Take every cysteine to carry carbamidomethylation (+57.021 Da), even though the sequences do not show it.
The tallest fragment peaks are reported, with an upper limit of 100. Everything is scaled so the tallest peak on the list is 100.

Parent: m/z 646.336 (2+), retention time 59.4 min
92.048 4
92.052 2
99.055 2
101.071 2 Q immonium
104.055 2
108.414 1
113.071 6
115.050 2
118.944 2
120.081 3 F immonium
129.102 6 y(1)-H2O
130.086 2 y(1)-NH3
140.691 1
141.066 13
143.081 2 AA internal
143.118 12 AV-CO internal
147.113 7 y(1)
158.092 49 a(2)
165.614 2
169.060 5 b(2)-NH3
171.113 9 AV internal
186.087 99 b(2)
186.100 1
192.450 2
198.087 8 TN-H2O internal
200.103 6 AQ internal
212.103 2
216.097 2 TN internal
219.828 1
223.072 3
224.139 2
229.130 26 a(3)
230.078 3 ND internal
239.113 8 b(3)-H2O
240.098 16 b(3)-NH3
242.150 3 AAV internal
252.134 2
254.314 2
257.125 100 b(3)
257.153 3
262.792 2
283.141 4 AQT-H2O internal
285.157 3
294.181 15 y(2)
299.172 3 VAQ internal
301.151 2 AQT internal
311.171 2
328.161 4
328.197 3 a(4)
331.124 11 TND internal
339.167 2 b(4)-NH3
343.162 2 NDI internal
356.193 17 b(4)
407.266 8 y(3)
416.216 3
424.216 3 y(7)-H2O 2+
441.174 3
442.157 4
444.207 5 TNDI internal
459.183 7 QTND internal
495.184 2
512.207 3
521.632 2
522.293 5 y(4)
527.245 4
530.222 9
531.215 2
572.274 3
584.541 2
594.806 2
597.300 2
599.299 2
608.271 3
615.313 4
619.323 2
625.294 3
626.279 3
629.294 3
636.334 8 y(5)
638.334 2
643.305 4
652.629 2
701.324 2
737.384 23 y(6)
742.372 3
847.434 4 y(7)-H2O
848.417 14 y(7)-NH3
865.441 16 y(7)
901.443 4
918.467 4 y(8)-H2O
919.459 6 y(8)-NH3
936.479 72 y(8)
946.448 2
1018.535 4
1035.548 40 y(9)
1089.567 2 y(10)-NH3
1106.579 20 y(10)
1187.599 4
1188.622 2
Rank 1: NAAVAQTNDIFK (very high, 99%)
Chemical formula: C56H90N16O19 | Explained intensity: 81% | Bonds covered: 10 of 11 | Measured neutral mass: 1290.657 Da | Order taken from the database: N1-A2

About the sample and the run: Metaproteomics of free-living bacterioplankton (0.2–3 µm) during a North Sea spring phytoplankton bloom, sampled at 7 am and 9 pm on three consecutive days to resolve semi-diurnal changes, plus single morning samples six days before and four days after to capture longer-term changes. Each filter was analysed in replicate by gel fractionation LC-MS/MS. Seawater sequentially filtered (10, 3, 0.2 µm); 0.2 µm filter proteins extracted, TCA precipitated, SDS-PAGE separated into 20 gel slices, in-gel trypsin digestion; label-free LC-MS/MS on Q Exactive. Recorded for this sample: organism: bacterioplankton community (unclassified bacteria); material: seawater, 0.2-3 µm filter fraction (free-living bacteria); setting: coastal North Sea, 1 m depth, spring phytoplankton bloom; time: sampling day 7; time of day: 9 pm (late); fraction: gel slice 19. Proteolysis was carried out with trypsin. Instrument and fragmentation method: Q Exactive, HCD.